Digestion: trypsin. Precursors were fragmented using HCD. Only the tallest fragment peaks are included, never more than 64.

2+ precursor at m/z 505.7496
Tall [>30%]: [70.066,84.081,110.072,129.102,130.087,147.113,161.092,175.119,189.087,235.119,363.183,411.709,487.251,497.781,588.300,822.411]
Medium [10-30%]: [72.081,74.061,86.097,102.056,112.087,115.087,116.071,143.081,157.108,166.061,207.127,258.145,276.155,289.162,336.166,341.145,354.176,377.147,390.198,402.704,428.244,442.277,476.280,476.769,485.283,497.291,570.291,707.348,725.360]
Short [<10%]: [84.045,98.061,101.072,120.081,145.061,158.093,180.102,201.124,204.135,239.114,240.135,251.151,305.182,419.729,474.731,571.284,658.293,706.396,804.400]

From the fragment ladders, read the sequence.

From precursor m/z 505.7496 and charge 2+, the neutral mass comes to 1009.485 Da.

y ladder (C-terminus first), start = water + proton (19.018):
y1 147.113: +128.095 = K
y2 276.155: +129.042 = E
y3 390.198: +114.043 = N
y4 487.251: +97.053 = P
y5 588.300: +101.049 = T
y6 725.360: +137.060 = H
y7 822.411: +97.051 = P
Going from the last y ion to the whole peptide (MH+): 188.08 = a gap, perhaps G + M, or S + T

These steps get as far as <gap 188.08>PHTPNEK, leaving the gaps open.

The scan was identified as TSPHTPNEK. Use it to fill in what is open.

188.08: TS, 188.080 by calculation
The peptide's calculated mass is 1009.483 Da.

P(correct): 99%
Peak identities: 70.066 [P immonium], 74.061 [a1], 84.045 [E-H2O immonium], 84.081 [K-NH3 immonium], 102.056 [E immonium], 110.072 [H immonium], 129.102 [y1-H2O], 130.087 [y1-NH3], 147.113 [y1], 161.092 [a2], 189.087 [b2], 235.119 [PH internal], 239.114 [HT internal], 258.145 [a3], 276.155 [y2], 336.166 [PHT internal], 341.145 [PNE internal], 354.176 [y6-H2O²⁺], 363.183 [y6²⁺], 390.198 [y3], 402.704 [y7-H2O²⁺], 411.709 [y7²⁺], 487.251 [y4], 570.291 [y5-H2O], 588.300 [y5], 707.348 [y6-H2O], 725.360 [y6], 804.400 [y7-H2O], 822.411 [y7]